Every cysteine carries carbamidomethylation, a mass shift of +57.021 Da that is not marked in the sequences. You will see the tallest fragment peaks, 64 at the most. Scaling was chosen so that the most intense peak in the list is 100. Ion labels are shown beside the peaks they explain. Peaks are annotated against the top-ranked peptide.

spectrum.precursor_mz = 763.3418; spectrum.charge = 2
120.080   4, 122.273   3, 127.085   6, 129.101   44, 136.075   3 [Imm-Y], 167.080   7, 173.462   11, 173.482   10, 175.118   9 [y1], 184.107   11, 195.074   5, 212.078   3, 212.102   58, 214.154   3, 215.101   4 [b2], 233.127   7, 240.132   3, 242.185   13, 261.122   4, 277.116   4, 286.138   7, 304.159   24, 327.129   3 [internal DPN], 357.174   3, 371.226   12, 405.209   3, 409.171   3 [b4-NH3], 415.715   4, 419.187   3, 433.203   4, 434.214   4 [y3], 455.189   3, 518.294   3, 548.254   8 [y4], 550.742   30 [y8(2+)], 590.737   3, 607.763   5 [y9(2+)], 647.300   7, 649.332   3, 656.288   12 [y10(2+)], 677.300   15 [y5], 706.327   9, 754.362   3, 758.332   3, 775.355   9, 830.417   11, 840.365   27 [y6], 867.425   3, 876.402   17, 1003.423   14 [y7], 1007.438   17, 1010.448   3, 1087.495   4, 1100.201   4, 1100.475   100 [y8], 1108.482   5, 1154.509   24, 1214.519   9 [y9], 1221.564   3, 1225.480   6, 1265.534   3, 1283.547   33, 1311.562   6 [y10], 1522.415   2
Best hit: VDPNPYYENCVR
Confidence: near certain
Alternatives: n/a
Modifications: only the fixed ones; Elemental formula: C66H96N18O22S; Theoretical neutral mass: 1524.6667 Da; Bonds covered: 9 of 11; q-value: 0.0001; Precursor neutral mass: 1524.669 Da; Order not shown by the fragments: V1-D2, C10-V11

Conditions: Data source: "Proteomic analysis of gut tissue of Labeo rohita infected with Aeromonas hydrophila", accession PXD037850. Material from Labeo rohita was analysed. Sample details: material: intestine tissue; treatment: vehicle (PBS injection); time: 48 hours post infection. Proteolysis was carried out with trypsin. The instrument in this experiment was Orbitrap Fusion; ions were fragmented by HCD.